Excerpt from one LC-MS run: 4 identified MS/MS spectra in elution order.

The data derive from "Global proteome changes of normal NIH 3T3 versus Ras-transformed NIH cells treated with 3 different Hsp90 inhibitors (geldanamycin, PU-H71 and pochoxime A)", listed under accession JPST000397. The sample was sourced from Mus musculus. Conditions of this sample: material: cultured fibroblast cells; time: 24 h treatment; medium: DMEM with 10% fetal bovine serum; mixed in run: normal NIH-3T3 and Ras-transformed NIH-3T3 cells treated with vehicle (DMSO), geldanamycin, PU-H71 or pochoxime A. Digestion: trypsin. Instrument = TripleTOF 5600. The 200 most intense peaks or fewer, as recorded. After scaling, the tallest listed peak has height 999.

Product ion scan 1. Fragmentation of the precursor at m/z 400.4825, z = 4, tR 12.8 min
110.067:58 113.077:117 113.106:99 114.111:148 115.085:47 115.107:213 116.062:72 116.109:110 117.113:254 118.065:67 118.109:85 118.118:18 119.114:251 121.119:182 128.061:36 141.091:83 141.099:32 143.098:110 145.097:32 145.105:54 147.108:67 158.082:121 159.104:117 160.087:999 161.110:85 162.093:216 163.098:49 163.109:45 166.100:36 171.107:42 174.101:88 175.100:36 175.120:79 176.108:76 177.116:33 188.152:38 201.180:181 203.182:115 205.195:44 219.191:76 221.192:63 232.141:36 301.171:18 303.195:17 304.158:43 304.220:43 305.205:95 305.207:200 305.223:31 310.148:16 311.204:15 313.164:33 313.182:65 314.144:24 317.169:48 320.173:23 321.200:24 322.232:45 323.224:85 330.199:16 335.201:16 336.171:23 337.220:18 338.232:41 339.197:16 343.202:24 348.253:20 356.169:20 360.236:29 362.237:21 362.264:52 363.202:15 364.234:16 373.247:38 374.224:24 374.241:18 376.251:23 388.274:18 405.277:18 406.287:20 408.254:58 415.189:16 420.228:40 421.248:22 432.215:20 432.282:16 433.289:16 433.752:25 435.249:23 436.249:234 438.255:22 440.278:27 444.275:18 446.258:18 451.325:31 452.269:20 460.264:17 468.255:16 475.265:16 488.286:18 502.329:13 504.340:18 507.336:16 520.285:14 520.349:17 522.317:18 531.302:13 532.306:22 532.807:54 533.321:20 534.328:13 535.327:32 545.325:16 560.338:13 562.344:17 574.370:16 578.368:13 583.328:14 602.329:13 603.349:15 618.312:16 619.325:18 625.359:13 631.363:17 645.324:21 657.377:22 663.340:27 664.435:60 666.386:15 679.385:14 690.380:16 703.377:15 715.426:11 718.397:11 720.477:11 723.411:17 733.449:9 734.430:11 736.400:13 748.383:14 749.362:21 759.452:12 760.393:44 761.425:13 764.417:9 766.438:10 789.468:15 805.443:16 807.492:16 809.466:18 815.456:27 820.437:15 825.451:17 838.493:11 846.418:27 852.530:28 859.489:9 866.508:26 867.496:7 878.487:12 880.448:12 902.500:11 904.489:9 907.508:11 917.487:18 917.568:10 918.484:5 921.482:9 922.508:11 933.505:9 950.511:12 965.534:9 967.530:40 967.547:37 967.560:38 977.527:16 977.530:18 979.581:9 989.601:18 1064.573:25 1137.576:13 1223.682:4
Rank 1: [+304.2054]-MVPTSDK[+304.2054]GR (confidence 0.90)
Modifications: an iTRAQ 8-plex tag on the N-terminus and an iTRAQ 8-plex tag on K7; Protein: Elongation factor 2 (Eef2, P58252); Organism: Mus musculus; Neutral mass: 1597.901 Da
Matched peaks: 117.113 reporter ion, 119.114 reporter ion, 436.249 b1, 115.107 reporter ion, 121.119 reporter ion, 114.111 reporter ion, 116.109 reporter ion, 113.106 reporter ion, 118.109 reporter ion, 175.120 y1, 664.435 y3, 408.254 a1, 532.807 y7++, 967.547 y6, 232.141 y2, 535.327 b2, 866.508 y5, 433.752 y5++, 118.118 reporter ion, 917.487 b6-H2O, 475.265 y6-H2O++, 507.336 a2, 950.511 y6-NH3, 715.426 b4-H2O, 918.484 b6-H2O isotope

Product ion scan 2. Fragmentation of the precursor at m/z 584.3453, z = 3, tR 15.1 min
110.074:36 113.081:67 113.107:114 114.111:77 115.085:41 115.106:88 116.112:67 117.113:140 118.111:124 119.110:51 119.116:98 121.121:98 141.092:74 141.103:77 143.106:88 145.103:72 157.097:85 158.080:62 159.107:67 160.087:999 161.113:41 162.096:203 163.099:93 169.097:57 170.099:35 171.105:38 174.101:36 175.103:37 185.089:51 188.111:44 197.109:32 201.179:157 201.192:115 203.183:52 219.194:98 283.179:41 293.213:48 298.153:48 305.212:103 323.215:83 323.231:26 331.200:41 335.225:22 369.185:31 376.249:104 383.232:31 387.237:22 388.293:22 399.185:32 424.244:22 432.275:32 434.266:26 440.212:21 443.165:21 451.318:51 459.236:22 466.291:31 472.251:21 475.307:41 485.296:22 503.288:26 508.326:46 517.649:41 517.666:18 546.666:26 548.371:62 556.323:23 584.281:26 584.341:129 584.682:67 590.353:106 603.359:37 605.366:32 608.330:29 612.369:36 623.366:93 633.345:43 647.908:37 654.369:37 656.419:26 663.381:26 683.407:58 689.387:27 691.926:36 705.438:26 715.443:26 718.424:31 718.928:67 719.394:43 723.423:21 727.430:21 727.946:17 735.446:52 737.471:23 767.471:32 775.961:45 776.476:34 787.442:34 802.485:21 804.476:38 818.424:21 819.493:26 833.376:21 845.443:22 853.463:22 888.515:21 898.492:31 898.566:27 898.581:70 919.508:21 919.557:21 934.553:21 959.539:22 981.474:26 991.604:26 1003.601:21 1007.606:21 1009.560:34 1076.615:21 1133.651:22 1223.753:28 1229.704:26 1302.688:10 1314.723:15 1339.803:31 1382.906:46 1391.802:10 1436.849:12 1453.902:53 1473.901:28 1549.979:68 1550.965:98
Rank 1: [+42.0106]-ASPAAASVRPPRPK[+304.2054] (confidence 0.90)
Modifications: acetylation on the N-terminus and an iTRAQ 8-plex tag on K14; Protein: PRKR-interacting protein 1 (Prkrip1, Q9CWV6); Organism: Mus musculus; Neutral mass: 1750.014 Da
Matched peaks: 117.113 reporter ion, 118.111 reporter ion, 113.107 reporter ion, 305.212 cleaved tag, 119.116 reporter ion, 121.121 reporter ion, 1550.965 y12, 115.106 reporter ion, 114.111 reporter ion, 898.581 y5, 116.112 reporter ion, 718.928 y11-NH3++, 548.371 y2, 683.407 y10-NH3++, 1453.902 y11, 119.110 reporter ion, 451.318 y1, 775.961 y12++, 647.908 y9-NH3++, 612.369 y8-NH3++, 691.926 y10++, 767.471 y12-NH3++, 1223.753 y8-NH3, 656.419 y9++, 546.666 y13+++, 819.493 y13++, 853.463 b9, 440.212 b5, 1436.849 y11-NH3

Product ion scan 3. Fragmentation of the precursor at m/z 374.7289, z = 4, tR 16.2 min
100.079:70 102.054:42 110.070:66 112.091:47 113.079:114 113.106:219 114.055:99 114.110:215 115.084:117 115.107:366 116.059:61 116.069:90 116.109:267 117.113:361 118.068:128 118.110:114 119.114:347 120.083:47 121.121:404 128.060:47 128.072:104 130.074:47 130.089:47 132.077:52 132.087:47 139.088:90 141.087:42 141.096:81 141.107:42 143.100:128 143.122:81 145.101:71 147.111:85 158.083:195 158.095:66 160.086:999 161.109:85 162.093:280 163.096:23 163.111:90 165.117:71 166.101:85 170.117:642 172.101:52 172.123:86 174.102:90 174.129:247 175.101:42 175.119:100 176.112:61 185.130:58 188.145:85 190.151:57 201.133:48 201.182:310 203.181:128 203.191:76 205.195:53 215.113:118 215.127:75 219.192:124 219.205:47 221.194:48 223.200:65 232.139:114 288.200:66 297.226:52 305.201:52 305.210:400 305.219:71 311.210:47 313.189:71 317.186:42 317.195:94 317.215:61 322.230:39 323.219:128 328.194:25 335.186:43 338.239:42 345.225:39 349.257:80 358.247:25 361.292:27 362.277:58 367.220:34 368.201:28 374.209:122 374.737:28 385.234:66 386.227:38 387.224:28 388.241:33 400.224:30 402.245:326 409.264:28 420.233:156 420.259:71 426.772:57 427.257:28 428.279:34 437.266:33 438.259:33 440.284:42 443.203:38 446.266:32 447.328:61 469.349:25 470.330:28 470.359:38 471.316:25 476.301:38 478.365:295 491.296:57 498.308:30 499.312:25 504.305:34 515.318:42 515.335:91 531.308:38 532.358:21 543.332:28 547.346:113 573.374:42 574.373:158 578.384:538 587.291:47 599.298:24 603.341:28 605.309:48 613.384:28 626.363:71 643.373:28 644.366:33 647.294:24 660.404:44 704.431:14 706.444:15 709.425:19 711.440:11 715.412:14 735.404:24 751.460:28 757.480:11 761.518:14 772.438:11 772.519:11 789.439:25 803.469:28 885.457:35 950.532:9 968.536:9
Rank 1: [+304.2054]-DK[+304.2054]ELGLGR (confidence 0.90)
Modifications: an iTRAQ 8-plex tag on the N-terminus and an iTRAQ 8-plex tag on K2; Protein: Calpain-1 catalytic subunit (Capn1, O35350); Organism: Mus musculus; Neutral mass: 1494.886 Da
Matched peaks: 121.121 reporter ion, 305.210 cleaved tag, 115.107 reporter ion, 117.113 reporter ion, 119.114 reporter ion, 402.245 y4, 116.109 reporter ion, 113.106 reporter ion, 114.110 reporter ion, 420.233 b1, 215.113 y2-NH3, 118.110 reporter ion, 232.139 y2, 175.119 y1, 515.335 y5, 626.363 y6-H2O, 158.095 y1-NH3, 426.772 b2++, 491.296 b3++, 102.054 Imm-E, 345.225 y3, 644.366 y6, 498.308 y5-NH3, 328.194 y3-NH3

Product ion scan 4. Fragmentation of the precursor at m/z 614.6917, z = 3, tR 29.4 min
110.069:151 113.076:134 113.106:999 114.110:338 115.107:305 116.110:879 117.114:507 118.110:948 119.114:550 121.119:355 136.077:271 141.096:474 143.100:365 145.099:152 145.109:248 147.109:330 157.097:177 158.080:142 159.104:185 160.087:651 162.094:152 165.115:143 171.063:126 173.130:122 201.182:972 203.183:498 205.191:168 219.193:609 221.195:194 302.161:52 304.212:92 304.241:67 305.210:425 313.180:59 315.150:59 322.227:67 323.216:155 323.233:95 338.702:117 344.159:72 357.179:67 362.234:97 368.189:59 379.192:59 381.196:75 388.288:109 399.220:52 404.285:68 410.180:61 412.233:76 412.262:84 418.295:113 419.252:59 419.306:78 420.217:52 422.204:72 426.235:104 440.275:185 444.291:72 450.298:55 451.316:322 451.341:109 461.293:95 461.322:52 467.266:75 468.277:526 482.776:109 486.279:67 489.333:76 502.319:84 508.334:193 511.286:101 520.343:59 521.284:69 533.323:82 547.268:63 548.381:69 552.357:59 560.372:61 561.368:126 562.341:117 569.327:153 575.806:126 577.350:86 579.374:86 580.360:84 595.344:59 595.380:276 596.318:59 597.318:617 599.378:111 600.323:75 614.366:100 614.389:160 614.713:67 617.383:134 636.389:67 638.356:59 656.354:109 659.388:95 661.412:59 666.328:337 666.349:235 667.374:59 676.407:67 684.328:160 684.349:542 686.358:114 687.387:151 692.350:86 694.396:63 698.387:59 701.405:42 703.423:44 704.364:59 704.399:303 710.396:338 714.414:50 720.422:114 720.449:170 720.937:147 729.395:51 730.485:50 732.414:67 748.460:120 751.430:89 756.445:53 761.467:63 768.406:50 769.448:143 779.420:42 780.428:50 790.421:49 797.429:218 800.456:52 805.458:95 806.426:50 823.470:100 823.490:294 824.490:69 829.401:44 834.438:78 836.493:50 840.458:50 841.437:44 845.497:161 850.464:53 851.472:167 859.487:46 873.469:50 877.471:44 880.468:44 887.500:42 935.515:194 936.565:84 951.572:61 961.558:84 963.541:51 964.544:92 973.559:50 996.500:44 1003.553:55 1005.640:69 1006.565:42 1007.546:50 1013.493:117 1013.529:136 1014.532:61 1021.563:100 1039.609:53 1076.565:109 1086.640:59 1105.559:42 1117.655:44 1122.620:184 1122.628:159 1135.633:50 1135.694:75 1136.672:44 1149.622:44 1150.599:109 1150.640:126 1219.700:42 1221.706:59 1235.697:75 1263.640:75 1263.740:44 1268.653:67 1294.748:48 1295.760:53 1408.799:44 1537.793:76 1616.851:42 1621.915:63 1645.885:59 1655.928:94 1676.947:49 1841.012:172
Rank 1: [+304.2054]-RNEFLGELQK[+304.2054] (confidence 0.90)
Modifications: an iTRAQ 8-plex tag on the N-terminus and an iTRAQ 8-plex tag on K10; Neutral mass: 1841.053 Da
Matched peaks: 113.106 reporter ion, 118.110 reporter ion, 116.110 reporter ion, 119.114 reporter ion, 117.114 reporter ion, 305.210 cleaved tag, 121.119 reporter ion, 114.110 reporter ion, 451.316 y1, 115.107 reporter ion, 704.399 b3, 851.472 b4, 575.806 b7++, 562.341 y2-NH3, 482.776 b5++, 1150.599 b7, 426.235 b4++, 511.286 b6++, 823.470 a4, 1021.563 b6, 964.544 b5, 579.374 y2, 834.438 b4-NH3, 676.407 a3, 1003.553 b6-H2O
Likely interfering peptide: [+304.2054]-YESLTDPSK[+304.2054]LDSGK[+304.2054] (4+), giving 508.334 y2, 597.318 b2, 684.349 b3, 710.396 y4, 797.429 b4, 1655.928 y10